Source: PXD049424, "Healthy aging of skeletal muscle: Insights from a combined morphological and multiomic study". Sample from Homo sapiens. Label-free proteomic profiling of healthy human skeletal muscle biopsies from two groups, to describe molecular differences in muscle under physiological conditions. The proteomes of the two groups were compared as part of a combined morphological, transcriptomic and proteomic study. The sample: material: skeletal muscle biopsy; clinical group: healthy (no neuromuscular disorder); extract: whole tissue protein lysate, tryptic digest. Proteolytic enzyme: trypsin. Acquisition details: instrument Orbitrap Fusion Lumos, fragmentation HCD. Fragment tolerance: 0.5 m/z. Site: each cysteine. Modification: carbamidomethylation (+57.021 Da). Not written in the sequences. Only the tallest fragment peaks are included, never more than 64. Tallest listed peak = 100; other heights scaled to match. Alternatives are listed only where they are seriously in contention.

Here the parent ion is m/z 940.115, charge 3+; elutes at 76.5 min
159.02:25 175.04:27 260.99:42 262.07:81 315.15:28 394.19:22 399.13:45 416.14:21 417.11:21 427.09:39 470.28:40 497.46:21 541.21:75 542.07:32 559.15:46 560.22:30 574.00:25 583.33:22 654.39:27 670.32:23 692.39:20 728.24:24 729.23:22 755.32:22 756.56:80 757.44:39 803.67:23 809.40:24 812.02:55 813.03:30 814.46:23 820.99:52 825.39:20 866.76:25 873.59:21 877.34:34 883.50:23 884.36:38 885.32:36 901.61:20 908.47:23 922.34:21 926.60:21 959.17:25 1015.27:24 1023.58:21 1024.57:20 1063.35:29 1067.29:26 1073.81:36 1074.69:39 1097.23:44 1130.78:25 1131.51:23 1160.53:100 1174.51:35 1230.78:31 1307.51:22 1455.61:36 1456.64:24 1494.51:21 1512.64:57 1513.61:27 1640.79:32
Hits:
- (pyro)-QVFNSLTEYIQGPCTGNQQSLAHSR | very strong
Modifications: cyclisation to pyroglutamate on the N-terminus
Explained intensity: 54%
From protein: Ryanodine receptor 1 (RYR1, P21817)
Position in protein: 3959-3983
Protein's organism: Homo sapiens
Precursor neutral mass: 2817.323 Da
Peak identities: 175.04 -> y(1), 262.07 -> y(2), 399.13 -> y(3), 470.28 -> y(4), 541.21 -> b(5)-H2O, 542.07 -> b(5)-H2O M+1, 559.15 -> b(5), 583.33 -> y(5), 670.32 -> y(6), 728.24 -> y(13)++, 755.32 -> b(7)-H2O, 756.56 -> y(14)++, 820.99 -> y(15)++, 877.34 -> y(16)++, 884.36 -> b(8)-H2O, 908.47 -> y(8)-H2O, 926.60 -> y(8), 959.17 -> y(17)++, 1023.58 -> y(18)++, 1073.81 -> y(19)++, 1130.78 -> y(20)++, 1160.53 -> b(10)-H2O, 1174.51 -> y(21)++, 1230.78 -> y(22)++, 1455.61 -> y(13), 1456.64 -> y(13) M+1, 1512.64 -> y(14), 1513.61 -> y(14) M+1, 1640.79 -> y(15)